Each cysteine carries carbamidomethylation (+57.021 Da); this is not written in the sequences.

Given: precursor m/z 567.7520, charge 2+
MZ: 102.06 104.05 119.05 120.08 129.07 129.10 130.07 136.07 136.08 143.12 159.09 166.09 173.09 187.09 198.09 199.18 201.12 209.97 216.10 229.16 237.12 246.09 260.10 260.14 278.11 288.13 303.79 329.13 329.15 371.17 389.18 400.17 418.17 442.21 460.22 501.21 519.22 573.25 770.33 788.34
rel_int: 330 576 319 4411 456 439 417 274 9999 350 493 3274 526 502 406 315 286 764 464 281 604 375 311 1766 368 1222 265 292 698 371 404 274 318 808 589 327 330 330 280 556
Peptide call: TWTAMNTYF
Chance of being right: 0.99
Mods: none
Intensity explained: 78%
Backbone bonds with an ion: 5 of 8
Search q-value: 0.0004
Annotated peaks: 104.05 [imm(M)] | 120.08 [imm(F)] | 136.08 [imm(Y)] | 159.09 [imm(W)] | 166.09 [y1] | 173.09 [int. TA] | 198.09 [int. NT-H2O] | 216.10 [int. NT] | 246.09 [int. MN] | 260.14 [a2] | 288.13 [b2] | 329.15 [y2] | 371.17 [b3-H2O] | 389.18 [b3] | 418.17 [int. TAMN] | 442.21 [b4-H2O] | 460.22 [b4] | 573.25 [b5-H2O] | 788.34 [b7-H2O]

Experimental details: The biological source of the sample is Actinia fragacea. Recorded for this sample: extract: SDT buffer protein extract, trypsin digest. Proteins were subjected to digestion with trypsin. Spectra from Q Exactive HF, fragmentation method HCD.